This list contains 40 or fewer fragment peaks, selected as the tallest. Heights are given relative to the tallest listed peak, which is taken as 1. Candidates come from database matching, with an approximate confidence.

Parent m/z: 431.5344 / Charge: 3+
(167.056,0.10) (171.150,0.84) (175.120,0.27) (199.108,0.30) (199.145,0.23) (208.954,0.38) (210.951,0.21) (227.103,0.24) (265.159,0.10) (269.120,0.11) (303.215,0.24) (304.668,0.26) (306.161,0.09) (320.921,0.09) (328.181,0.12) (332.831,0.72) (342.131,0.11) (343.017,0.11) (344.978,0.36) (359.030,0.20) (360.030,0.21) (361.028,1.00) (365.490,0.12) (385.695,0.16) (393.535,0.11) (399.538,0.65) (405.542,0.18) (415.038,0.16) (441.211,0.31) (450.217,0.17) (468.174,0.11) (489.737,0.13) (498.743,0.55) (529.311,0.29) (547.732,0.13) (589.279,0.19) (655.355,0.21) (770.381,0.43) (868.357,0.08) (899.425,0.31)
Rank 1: VVPEDGS[Phospho]PEKR, 0.99
PTMs: phosphorylation on S7
Theoretical neutral mass: 1291.5809 Da
Share of listed intensity explained: 41%
Measured neutral mass: 1291.581 Da
Annotation:
171.15 a(2)+
175.12 y(1)+
199.15 b(2)+
265.16 y(4)++
303.22 y(2)+
328.18 y(6)-H3PO4++
342.13 internal PED
365.49 y(9)+++
385.70 y(7)-H3PO4++
450.22 y(8)-H3PO4++
498.74 y(9)-H3PO4++
529.31 y(4)+
547.73 y(9)++
655.36 y(6)-H3PO4+
770.38 y(7)-H3PO4+
868.36 y(7)+
899.43 y(8)-H3PO4+

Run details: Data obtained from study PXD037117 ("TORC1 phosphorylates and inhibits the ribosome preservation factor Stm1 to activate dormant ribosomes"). The study's record names Saccharomyces cerevisiae and Homo sapiens. Recorded for this sample: extract: phosphopeptides (Fe(III)-IMAC enrichment). The instrument used was Orbitrap Fusion Lumos.